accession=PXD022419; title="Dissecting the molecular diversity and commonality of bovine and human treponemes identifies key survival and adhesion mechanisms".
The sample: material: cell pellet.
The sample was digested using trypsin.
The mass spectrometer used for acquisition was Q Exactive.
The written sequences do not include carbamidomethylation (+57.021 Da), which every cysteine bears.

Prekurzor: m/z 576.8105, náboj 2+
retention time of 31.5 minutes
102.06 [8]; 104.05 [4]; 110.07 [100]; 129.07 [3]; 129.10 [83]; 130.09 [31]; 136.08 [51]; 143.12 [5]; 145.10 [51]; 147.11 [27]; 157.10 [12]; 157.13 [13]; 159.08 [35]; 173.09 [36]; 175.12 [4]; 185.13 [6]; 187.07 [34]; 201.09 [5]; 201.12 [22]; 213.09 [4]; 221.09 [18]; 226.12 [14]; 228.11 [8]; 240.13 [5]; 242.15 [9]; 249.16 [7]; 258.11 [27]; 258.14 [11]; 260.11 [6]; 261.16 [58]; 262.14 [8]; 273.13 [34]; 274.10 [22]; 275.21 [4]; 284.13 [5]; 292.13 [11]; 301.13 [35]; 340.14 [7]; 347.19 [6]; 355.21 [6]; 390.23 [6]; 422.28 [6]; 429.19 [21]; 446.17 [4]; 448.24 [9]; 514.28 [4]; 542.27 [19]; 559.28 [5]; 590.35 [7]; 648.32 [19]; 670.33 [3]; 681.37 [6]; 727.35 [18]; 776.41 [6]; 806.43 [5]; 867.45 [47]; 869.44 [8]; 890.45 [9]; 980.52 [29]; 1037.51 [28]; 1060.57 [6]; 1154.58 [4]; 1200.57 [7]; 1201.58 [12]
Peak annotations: 147.11 is y1+ +K; 275.21 is y2+ +K; 422.28 is y3+ +F; 681.37 is y5+ +MQ; 867.45 is y7+ +GE; 980.52 is y8+ +I; 173.09 is b2+ +TA; 129.10 is y1-H2O+; 130.09 is y1-NH3+; 145.10 is a2+; 242.15 is int(AIG); 446.17 is int(GEMQ); 102.06 is immonium E; 104.05 is immonium M
Peptide: TAIGEMQFKK [0.99]
Chemical formula: C51H85N13O15S; Calculated monoisotopic mass: 1151.6009 Da; Error: +4.8 ppm; Share of listed intensity explained: 31%; Bonds covered: 6 of 9; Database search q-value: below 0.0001
Looks chimeric with: HYGALQGLNKAETAEK [z=3] - 301.13 is b2+; 347.19 is y3+; 429.19 is b4+; 448.24 is y4+; 542.27 is b5+; 648.32 is y6+; 670.33 is b6+; 727.35 is b7+; 776.41 is y7+; 1060.57 is y10+